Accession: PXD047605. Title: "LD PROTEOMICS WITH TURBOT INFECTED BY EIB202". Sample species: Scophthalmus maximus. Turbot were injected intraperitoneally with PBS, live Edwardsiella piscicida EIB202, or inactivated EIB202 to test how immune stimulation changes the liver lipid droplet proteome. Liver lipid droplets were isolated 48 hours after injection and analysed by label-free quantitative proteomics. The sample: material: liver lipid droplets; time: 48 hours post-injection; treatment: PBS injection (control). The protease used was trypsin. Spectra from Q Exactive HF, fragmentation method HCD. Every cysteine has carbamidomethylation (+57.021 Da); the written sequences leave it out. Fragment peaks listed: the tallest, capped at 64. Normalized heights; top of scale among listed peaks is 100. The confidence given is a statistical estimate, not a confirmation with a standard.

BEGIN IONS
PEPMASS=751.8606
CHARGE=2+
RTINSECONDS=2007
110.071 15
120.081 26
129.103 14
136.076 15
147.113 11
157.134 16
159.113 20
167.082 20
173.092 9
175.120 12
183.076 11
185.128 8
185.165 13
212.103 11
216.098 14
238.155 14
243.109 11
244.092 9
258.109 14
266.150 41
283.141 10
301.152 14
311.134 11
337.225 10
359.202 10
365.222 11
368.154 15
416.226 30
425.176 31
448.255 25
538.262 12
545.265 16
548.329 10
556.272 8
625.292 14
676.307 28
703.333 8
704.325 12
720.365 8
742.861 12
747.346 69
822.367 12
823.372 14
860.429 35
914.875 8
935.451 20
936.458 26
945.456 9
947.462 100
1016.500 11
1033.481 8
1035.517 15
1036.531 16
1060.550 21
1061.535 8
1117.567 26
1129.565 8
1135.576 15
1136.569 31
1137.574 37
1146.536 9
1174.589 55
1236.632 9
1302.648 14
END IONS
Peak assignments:
m/z 175.12: y1 +R
m/z 359.20: y3 +PS
m/z 416.23: y4 +G
m/z 545.27: y5 +E
m/z 676.31: y6 +M
m/z 747.35: y7 +A
m/z 860.43: y8 +I
m/z 947.46: y9 +S
m/z 1060.55: y10 +L
m/z 1117.57: y11 +G
m/z 1174.59: y12 +G
m/z 1302.65: y14 +GA
m/z 258.11: b3 +EAG
m/z 556.27: b7
m/z 183.08: b2-H2O
m/z 311.13: b4-H2O
m/z 368.15: b5-H2O
m/z 425.18: b6-H2O
m/z 538.26: b7-H2O
m/z 625.29: b8-H2O
m/z 173.09: a2
m/z 742.86: prec-H2O²⁺
m/z 157.13: IA-CO internal
m/z 185.13: IA internal
m/z 243.11: GAGG internal
Interpretation: EAGAGGLSIAMEGPSR [0.90]
Modifications: none; Calculated monoisotopic mass: 1501.7195 Da; Matched intensity: 50%; Cleavages seen: 13 of 15; Observed mass: 1501.707 Da